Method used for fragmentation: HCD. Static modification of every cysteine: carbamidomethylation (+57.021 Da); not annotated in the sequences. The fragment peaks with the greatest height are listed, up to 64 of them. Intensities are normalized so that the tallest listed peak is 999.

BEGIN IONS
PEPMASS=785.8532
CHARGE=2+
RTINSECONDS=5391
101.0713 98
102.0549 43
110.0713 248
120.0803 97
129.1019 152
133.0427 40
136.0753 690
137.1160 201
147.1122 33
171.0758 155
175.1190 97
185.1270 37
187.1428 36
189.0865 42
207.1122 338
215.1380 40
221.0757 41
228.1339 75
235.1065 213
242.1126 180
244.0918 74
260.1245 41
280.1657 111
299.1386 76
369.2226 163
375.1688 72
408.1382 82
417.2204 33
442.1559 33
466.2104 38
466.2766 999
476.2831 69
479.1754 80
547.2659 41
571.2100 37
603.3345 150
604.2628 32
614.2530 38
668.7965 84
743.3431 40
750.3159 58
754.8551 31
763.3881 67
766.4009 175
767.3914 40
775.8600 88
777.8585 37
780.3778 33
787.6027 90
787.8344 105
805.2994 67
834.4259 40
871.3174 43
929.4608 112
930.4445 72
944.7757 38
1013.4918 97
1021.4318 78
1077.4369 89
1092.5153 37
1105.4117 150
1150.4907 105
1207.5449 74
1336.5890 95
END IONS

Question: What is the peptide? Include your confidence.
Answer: AYEDYYYHPPPR (prob. 99%)

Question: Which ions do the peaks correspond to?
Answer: 102.0549 [imm(E)], 110.0713 [imm(H)], 136.0753 [imm(Y)], 175.1190 [y(1)], 207.1122 [a(2)], 235.1065 [b(2)], 369.2226 [y(3)], 408.1382 [int YED], 442.1559 [int DYY], 466.2766 [y(4)], 479.1754 [b(4)], 603.3345 [y(5)], 668.7965 [y(10) 2+], 766.4009 [y(6)], 805.2994 [b(6)], 929.4608 [y(7)], 1092.5153 [y(8)], 1105.4117 [b(8)], 1207.5449 [y(9)], 1336.5890 [y(10)]

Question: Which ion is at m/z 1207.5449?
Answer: m/z 1207.5449 corresponds to y(9), i.e. the last 9 residues (DYYYHPPPR), charge 1+.

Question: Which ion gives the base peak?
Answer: The peak at m/z 466.2766 is assigned to y(4), which represents the last 4 residues (PPPR), charge 1+.

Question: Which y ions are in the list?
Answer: y1, y3, y4, y5, y6, y7, y8, y9 and y10.

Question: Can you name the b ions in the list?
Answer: b2, b4, b6 and b8.